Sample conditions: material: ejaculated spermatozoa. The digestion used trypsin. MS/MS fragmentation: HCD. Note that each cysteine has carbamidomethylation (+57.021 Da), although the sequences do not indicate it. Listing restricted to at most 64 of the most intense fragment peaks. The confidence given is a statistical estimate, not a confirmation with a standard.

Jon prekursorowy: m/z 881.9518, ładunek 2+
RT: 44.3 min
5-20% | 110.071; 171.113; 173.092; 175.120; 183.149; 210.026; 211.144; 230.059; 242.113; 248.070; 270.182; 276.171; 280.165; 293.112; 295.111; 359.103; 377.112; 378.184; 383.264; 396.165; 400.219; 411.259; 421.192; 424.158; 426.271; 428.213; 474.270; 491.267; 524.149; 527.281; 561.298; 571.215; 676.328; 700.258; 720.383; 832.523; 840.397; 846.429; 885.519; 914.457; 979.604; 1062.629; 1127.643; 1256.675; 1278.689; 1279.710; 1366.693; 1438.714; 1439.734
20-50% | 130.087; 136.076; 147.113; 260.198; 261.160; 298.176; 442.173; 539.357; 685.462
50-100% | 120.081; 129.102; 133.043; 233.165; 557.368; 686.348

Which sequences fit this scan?
FLCSEM[Oxidation]FFKPSLIK, probability 99%

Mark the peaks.
ion	m/z
y1	147.11
y2	260.20
y5	557.37
y6	685.46
y7	832.52
y8	979.60
b2	261.16
b3	421.19
y1-H2O	129.10
y1-NH3	130.09
y5-H2O	539.36
a2	233.17
int. PSL-H2O	280.17
int. PSL	298.18
int. CSE-H2O	359.10
int. CSE	377.11
int. PSLI	411.26
int. KPSL	426.27
int. CSEM[Oxidation]	524.15
immonium F	120.08
immonium C(cam)	133.04

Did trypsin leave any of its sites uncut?
Count: 0.

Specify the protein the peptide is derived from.
Actin-like protein 7A (ACTL7A, Q9Y615), residues 316 to 329.